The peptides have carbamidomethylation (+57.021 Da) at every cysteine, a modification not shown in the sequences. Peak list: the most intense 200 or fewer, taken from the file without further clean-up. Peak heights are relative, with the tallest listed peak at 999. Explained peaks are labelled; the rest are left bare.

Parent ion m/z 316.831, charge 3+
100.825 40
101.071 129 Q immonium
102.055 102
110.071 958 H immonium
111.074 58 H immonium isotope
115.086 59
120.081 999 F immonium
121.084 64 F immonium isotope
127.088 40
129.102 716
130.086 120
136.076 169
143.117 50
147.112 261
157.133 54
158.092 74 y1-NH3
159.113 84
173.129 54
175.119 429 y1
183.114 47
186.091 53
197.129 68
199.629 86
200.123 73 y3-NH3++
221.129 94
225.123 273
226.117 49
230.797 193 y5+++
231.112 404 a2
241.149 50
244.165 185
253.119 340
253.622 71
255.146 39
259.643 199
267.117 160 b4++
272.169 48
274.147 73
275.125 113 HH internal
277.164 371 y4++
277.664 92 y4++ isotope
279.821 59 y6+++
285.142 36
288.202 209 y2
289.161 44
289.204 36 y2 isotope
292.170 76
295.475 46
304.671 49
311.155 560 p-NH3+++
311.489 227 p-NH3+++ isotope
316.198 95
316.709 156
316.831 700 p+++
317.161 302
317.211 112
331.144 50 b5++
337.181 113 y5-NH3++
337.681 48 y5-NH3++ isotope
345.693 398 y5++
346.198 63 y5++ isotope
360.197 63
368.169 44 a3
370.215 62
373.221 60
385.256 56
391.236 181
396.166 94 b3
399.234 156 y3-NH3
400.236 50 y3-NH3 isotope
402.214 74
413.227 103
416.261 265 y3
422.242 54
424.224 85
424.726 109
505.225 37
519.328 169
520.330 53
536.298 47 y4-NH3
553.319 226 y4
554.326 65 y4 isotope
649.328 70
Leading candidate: (-17.03)-QFHHQLR
Estimated confidence: 0.99
Other candidates: none
Mods: cyclisation to pyroglutamate on the N-terminus | Elemental formula: C43H61N15O10 | Residues the ladder does not order: none

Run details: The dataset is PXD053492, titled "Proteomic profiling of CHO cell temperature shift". The sample under study is from Cricetulus griseus. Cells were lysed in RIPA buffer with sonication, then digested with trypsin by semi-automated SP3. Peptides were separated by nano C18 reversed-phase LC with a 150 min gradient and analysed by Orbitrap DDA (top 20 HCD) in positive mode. Sample conditions: strain: CHO-K1 (monoclonal antibody producing); material: cells; medium: SFM-II; treatment: temperature shift to 31 °C. Proteolysis was carried out with trypsin. Fragmentation by HCD; spectra measured on Orbitrap Eclipse.